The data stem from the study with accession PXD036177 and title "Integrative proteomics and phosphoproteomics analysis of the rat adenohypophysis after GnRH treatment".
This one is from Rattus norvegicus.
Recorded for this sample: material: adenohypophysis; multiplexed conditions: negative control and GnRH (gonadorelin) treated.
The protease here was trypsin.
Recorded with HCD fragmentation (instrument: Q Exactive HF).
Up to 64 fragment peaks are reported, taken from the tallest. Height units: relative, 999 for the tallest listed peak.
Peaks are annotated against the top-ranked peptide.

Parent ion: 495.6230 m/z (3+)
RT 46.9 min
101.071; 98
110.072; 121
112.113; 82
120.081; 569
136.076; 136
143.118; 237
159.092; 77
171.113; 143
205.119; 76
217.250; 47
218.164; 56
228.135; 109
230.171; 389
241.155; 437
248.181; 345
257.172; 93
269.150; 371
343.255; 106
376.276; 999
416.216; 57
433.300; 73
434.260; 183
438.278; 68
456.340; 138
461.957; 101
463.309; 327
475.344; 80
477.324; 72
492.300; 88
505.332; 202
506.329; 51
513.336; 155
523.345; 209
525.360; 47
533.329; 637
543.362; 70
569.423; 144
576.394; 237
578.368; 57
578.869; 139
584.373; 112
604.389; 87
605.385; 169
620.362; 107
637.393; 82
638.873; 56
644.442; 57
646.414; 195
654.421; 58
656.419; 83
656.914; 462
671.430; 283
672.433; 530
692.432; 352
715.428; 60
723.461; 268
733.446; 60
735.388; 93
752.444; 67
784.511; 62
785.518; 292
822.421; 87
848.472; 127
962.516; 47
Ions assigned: 120.081 imm. F | 230.171 tag ion | 376.276 y1 | 434.260 b2 | 505.332 a3 | 523.345 y2 | 533.329 b3 | 620.362 y3-NH3 | 637.393 y3 | 646.414 b4 | 715.428 b5-H2O | 733.446 b5 | 735.388 y4-NH3 | 822.421 y5-NH3 | 848.472 b6 | 962.516 b7
First choice: (+229.16)-FGVLSDNFK(+229.16) (0.99)
Elemental formula: C64[13C]8H111N13[15N]2O18
Error: +2.1 ppm
Cleavages seen: 7 of 8
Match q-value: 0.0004
Protein match: Amidophosphoribosyltransferase (Ppat, P35433)
Location: 373-381
Organism: Rattus norvegicus
Observed mass: 1483.847 Da